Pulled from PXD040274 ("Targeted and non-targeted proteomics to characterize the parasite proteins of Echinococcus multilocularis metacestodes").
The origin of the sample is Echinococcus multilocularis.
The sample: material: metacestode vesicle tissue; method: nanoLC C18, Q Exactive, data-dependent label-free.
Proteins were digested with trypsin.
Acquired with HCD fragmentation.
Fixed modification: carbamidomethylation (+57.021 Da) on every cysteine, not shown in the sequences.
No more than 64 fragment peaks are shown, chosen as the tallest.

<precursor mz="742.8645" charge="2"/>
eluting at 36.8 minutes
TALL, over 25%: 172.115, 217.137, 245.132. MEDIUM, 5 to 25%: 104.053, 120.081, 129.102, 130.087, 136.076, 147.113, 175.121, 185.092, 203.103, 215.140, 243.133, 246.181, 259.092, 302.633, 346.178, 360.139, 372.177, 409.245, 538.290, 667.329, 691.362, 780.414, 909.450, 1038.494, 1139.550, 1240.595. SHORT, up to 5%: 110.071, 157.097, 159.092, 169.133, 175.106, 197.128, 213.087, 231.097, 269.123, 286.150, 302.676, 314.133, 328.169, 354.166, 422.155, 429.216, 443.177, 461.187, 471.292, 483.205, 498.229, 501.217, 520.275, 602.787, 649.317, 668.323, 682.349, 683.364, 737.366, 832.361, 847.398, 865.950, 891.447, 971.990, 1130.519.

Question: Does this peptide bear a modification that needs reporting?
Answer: No, none.

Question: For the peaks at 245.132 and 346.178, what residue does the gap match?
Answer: It works out to 101.046, which fits threonine (T) (residue mass 101.048).

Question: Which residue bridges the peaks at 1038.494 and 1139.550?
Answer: The gap equals 101.056 and corresponds to threonine (T), which has a residue mass of 101.048.

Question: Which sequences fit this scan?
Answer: MLTTEEIEEYVK - almost certain

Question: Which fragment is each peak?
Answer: 147.113 -> y1 | 246.181 -> y2 | 409.245 -> y3 | 538.290 -> y4 | 667.329 -> y5 | 780.414 -> y6 | 909.450 -> y7 | 1038.494 -> y8 | 1139.550 -> y9 | 1240.595 -> y10 | 245.132 -> b2 | 346.178 -> b3 | 129.102 -> y1-H2O | 130.087 -> y1-NH3 | 520.275 -> y4-H2O | 649.317 -> y5-H2O | 891.447 -> y7-H2O | 328.169 -> b3-H2O | 429.216 -> b4-H2O | 217.137 -> a2 | 175.106 -> int TT-CO | 185.092 -> int TT-H2O | 197.128 -> int LT-H2O | 203.103 -> int TT | 213.087 -> int TE-H2O | 215.140 -> int LT | 231.097 -> int TE | 243.133 -> int EI | 259.092 -> int EE | 354.166 -> int EEI-H2O | 360.139 -> int TEE | 372.177 -> int EEI | 422.155 -> int EEY | 461.187 -> int TTEE | 501.217 -> int EEIE | 104.053 -> imm(M) | 136.076 -> imm(Y)